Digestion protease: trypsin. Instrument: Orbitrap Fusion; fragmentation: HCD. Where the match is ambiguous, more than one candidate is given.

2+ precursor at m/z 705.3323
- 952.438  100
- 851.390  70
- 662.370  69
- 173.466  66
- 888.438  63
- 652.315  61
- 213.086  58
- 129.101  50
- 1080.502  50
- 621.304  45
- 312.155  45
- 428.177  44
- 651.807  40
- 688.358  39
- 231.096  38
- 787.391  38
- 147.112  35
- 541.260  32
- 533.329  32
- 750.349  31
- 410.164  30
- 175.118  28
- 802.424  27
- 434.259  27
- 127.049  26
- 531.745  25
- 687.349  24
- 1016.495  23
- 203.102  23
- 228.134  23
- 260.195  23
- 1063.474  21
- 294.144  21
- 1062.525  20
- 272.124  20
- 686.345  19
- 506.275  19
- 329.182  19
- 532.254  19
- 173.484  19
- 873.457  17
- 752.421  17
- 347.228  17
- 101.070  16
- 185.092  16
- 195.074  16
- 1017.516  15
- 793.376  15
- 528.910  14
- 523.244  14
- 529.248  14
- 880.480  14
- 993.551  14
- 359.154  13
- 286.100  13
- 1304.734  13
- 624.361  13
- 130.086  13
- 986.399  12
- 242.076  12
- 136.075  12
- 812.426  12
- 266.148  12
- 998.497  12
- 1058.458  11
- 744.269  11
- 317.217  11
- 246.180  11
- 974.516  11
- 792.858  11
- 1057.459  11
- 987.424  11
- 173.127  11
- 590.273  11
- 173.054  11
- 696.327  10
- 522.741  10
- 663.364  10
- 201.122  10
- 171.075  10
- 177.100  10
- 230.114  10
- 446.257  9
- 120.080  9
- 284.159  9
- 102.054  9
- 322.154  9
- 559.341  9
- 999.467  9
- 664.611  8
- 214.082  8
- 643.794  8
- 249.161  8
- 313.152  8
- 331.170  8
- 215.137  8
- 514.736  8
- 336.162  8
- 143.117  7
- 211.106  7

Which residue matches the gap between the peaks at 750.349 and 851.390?
It works out to 101.041, which fits threonine (T) (residue mass 101.048).

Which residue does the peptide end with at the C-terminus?
Arginine, symbol R.

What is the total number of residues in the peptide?
A total of 12 residues.

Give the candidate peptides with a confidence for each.
ETVQTTEDAIM[Oxidation]R
How sure: 99%
Could also be: none in contention

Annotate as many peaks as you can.
952.438 y8+ | 851.390 y7+ | 888.438 y8-CH4SO+ | 213.086 b2-H2O+ | 1080.502 y9+ | 621.304 y5+ | 312.155 b3-H2O+ | 231.096 b2+ | 787.391 y7-CH4SO+ | 541.260 b5-H2O+ | 750.349 y6+ | 175.118 y1+ | 531.745 y9-H2O++ | 1016.495 y9-CH4SO+ | 203.102 a2+ | 1063.474 y9-NH3+ | 686.345 y6-CH4SO+ | 506.275 y4+ | 329.182 int(TVQ) | 101.070 imm. Q | 696.327 precursor-H2O++ | 102.054 a1+ | 322.154 y2+

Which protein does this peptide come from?
Vinculin (ROHU_031525, A0A498LMD3), residues 60 to 71 (not unique: other genes encoding it, 1).

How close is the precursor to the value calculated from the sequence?
Calculated m/z 705.3325 implies an error of -0.3 ppm.

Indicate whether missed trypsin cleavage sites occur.
Zero.

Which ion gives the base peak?
Peak m/z 952.438 -> y8+: the last 8 residues (TTEDAIMR), charge 1+.